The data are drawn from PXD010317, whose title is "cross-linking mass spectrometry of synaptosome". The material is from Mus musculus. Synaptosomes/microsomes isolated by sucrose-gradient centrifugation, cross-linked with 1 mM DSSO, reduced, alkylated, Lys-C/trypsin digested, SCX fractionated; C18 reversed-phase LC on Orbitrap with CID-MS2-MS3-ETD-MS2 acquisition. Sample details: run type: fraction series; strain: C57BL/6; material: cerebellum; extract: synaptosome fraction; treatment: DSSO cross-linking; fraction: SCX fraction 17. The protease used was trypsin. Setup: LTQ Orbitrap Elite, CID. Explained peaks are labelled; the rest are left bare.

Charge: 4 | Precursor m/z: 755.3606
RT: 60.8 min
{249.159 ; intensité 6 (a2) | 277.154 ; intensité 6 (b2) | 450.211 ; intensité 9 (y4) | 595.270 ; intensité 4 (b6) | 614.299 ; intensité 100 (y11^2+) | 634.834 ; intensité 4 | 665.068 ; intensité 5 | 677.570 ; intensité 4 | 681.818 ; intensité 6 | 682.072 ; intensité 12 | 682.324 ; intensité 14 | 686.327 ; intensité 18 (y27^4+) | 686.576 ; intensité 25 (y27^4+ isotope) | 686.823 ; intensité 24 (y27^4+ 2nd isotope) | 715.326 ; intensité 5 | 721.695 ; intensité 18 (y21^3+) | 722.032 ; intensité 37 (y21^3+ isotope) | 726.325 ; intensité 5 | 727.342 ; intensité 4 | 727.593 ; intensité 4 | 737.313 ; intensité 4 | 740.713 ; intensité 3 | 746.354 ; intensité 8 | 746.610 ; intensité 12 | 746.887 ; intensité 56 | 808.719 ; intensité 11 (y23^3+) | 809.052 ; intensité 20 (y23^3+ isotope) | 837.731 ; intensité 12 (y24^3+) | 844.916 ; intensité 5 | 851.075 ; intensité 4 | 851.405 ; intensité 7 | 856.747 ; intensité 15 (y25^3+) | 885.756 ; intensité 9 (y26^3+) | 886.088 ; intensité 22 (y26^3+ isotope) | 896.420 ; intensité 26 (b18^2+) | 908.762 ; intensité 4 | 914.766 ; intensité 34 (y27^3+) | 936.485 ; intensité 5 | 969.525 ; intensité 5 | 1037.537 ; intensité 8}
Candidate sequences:
  LYSSGSC(+57.02)TPPGLVGGSRDPPRQPSDMGSR (90%)
PTMs: carbamidomethylation on C7; Chemical formula: C124H200N40O44S2; Share of listed intensity explained: 68%; Bonds covered: 8 of 28; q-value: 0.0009; Protein: Signal-induced proliferation-associated 1-like protein 3 (Sipa1l3, G3X9J0); Protein positions: 1374-1402; Residues the ladder does not order: L1-Y2, C7-T8, P9-D18, P19-D25, M26-R29